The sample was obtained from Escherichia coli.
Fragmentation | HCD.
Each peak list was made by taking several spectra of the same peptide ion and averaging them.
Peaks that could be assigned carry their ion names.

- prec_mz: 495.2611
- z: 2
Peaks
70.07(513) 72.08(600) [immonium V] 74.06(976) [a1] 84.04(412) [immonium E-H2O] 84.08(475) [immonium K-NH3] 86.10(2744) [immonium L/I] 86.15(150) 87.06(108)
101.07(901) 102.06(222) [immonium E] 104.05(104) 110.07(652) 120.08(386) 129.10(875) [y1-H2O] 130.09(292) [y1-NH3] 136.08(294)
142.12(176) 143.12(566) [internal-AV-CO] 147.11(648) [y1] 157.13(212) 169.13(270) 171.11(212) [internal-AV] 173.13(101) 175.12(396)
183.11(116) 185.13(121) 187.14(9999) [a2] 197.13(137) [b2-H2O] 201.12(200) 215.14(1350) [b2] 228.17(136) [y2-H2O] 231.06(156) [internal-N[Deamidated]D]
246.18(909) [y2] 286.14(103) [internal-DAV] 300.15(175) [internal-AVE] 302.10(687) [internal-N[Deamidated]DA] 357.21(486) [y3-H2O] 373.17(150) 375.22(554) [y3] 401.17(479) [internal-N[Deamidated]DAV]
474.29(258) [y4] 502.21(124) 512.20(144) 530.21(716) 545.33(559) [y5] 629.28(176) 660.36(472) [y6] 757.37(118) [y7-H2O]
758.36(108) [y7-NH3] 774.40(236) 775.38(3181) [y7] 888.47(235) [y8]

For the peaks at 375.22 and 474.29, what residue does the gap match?
Subtraction gives 99.07, which matches the residue mass of valine (V) (99.07).

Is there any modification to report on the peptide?
Yes, report deamidation on N3.

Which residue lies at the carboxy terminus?
Residue: lysine (K).

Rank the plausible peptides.
TLN[Deamidated]DAVEVK 0.99

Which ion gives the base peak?
m/z 187.14 is labelled a2, which refers to the first 2 residues (TL), charge 1+, minus CO.

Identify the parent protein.
Large ribosomal subunit protein uL6 (rplF, P0AG55), residues 36 to 44.

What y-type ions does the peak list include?
y1, y2, y3, y4, y5, y6, y7 and y8.

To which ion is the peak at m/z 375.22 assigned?
The m/z 375.22 peak is y3, meaning the last 3 residues (EVK), charge 1+.